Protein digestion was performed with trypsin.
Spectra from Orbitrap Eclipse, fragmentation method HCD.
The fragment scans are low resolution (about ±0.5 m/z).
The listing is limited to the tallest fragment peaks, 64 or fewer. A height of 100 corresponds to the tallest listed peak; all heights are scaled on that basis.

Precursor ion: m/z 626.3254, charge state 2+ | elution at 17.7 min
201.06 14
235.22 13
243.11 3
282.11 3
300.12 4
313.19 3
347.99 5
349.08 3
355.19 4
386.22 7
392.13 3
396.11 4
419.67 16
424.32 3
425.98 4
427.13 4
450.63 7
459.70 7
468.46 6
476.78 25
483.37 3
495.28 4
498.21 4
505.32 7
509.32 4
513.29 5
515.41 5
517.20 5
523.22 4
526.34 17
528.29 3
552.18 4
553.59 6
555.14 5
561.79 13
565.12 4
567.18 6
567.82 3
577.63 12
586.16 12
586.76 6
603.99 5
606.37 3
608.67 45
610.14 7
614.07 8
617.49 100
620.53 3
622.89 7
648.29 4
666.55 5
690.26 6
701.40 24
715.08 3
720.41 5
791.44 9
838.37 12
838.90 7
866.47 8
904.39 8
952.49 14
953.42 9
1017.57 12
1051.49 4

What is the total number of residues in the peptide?
12 amino acid residues.

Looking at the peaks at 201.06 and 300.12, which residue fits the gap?
The interval measures 99.06 and matches valine (V), residue mass 99.07.

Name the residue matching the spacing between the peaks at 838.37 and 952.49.
The residue mass of asparagine (N) is 114.04, which matches the gap of 114.12.

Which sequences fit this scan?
{"EAVNHDAAAVVR": "99%"}

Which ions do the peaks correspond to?
515.41: y(5); 586.16: y(6); 701.40: y(7); 838.37: y(8); 419.67: y(8)^2; 952.49: y(9); 476.78: y(9)^2; 1051.49: y(10); 526.34: y(10)^2; 561.79: y(11)^2; 201.06: b(2); 300.12: b(3); 355.19: y(3)-18; 282.11: b(3)-18; 396.11: b(4)-18; 648.29: b(6)-18; 791.44: b(8)-17; 386.22: a(4); 523.22: a(5); 617.49: prec-18^2; 953.42: y(9) isotope